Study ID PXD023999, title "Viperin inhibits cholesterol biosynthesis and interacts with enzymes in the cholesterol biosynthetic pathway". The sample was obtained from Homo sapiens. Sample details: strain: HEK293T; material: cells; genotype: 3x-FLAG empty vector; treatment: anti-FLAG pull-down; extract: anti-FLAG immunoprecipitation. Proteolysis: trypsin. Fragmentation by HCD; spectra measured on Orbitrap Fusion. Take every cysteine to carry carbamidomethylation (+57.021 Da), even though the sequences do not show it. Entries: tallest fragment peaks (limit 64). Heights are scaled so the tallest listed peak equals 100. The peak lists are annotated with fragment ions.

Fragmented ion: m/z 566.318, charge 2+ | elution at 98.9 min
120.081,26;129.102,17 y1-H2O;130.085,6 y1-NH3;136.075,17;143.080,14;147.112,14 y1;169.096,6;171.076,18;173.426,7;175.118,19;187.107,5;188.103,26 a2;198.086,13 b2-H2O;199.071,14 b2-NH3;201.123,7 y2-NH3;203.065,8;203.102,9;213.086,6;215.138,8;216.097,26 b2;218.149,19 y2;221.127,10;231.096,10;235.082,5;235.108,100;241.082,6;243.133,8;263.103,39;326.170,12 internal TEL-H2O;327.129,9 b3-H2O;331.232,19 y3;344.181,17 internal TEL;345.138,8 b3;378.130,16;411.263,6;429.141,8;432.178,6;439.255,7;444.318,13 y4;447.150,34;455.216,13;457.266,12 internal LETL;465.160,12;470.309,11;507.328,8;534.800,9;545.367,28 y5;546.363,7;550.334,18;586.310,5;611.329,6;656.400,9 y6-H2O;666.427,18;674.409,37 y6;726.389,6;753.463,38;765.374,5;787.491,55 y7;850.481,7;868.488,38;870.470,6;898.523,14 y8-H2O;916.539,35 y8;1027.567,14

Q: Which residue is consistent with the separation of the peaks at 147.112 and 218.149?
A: For a gap of 71.037, the match is alanine (A), with residue mass 71.037.

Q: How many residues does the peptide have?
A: Residue count: 10.

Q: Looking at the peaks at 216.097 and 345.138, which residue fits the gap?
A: Observed 129.041, residue mass 129.043, matched to glutamate (E).

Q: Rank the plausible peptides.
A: NTELETLLAK
Match confidence: high, 99%

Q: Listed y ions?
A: y1, y2, y3, y4, y5, y6, y7 and y8.

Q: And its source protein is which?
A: E3 ubiquitin-protein ligase Midline-1 (MID1, O15344), residues 234 to 243.

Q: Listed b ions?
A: b2 and b3.

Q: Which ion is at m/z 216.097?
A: m/z 216.097 corresponds to b2, i.e. the first 2 residues (NT), charge 1+.